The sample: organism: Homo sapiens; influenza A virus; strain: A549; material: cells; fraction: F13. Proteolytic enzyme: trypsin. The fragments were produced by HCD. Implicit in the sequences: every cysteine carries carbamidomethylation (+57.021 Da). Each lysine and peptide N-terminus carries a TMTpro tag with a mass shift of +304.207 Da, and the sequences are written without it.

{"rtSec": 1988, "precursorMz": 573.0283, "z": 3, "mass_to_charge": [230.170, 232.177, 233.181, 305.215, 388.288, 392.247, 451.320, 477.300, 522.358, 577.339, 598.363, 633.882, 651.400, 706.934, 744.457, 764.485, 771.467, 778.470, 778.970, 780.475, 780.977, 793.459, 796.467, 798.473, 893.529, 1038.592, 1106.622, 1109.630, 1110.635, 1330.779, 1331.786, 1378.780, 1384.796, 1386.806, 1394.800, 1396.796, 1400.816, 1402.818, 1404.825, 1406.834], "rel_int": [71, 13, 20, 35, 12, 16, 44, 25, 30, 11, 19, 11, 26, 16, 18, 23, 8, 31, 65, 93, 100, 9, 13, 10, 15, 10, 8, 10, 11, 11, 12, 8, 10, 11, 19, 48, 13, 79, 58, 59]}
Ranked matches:
- SKEIEAK 0.50
- SKELEAK 0.50
The I/L forms fit the peaks equally well.
Interpreted peaks for the first candidate: 305.22 (intact tag), 392.25 (b1+), 451.32 (y1+), 477.30 (b3++), 522.36 (y2+), 598.36 (b5++), 633.88 (b6++), 651.40 (y3+), 764.49 (y4+), 893.53 (y5+)